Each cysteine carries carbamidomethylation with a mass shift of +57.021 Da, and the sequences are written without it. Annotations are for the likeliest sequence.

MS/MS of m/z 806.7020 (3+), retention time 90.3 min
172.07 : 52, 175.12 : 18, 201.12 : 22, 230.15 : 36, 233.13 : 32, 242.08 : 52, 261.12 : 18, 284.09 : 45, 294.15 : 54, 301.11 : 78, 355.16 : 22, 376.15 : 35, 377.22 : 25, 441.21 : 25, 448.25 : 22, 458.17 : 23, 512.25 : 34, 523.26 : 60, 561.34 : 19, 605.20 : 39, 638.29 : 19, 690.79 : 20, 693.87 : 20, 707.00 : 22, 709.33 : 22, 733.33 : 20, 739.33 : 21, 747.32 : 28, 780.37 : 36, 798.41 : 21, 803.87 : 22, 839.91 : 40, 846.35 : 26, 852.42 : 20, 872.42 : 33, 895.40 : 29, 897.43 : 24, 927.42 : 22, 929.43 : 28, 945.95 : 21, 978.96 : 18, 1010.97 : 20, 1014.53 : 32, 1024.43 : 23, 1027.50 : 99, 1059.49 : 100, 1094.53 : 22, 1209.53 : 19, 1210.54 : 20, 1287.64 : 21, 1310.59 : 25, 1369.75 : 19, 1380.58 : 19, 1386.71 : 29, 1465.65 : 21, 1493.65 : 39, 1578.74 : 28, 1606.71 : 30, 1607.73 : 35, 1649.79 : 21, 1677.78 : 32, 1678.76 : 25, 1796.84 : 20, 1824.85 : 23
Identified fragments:
m/z 294.15: y2
m/z 441.21: y3
m/z 512.25: y4
m/z 929.43: y16++
m/z 1010.97: y17++
m/z 1059.49: y18++
m/z 172.07: b2
m/z 301.11: b3
m/z 230.15: y2-CH4SO
m/z 377.22: y3-CH4SO
m/z 448.25: y4-CH4SO
m/z 561.34: y5-CH4SO
m/z 897.43: y16-CH4SO++
m/z 978.96: y17-CH4SO++
m/z 1027.50: y18-CH4SO++
m/z 284.09: b3-NH3
m/z 376.15: int(PYD)
Peptide matches:
1. NGEPYDYEGPRESEGIIAFM(+15.99)K, 90%
Molecular formula: C106H156N26O37S
Calculated mass: 2417.0845 Da
Precursor error: -0.2 ppm
Matched intensity: 37%
Backbone bonds with an ion: 7 of 20
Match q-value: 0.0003
Protein match: Protein disulfide-isomerase (MEDL_18638, A0A8S3RB33)
Protein's organism: Mytilus edulis
Observed mass: 2417.084 Da

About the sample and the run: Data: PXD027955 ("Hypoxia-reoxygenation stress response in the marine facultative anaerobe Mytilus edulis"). Source species: Mytilus edulis. Sample conditions: material: digestive gland mitochondria; extract: phosphoprotein enrichment; treatment: normoxic control. Peptides were generated by digestion with trypsin. For these measurements the instrument was Q Exactive.